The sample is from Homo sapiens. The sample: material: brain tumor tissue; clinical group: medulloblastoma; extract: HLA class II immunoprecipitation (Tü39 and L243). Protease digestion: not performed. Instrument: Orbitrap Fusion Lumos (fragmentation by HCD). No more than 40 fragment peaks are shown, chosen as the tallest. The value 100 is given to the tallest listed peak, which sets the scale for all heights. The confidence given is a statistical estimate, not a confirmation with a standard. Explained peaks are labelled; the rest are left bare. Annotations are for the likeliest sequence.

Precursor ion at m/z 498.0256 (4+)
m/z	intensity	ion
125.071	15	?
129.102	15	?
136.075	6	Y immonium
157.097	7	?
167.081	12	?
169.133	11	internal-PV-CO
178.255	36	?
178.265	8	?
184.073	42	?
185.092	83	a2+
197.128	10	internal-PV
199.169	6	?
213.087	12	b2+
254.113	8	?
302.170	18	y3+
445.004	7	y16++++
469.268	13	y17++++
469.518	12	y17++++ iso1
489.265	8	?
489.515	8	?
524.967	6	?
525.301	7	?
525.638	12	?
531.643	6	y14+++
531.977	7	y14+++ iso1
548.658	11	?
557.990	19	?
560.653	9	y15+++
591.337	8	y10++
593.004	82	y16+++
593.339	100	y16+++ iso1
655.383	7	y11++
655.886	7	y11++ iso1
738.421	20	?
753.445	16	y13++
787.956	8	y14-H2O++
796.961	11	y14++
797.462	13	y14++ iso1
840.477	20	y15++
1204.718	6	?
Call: DPPSSPVKGYRIVYKPVS
Conf.: 0.90
Not ruled out: n/a
Chemical formula: C92H145N23O26
Theoretical neutral mass: 1988.0731 Da
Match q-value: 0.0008
Protein: Collagen alpha-1(XIV) chain (COL14A1, Q05707)
Species: Homo sapiens
Observed mass: 1988.073 Da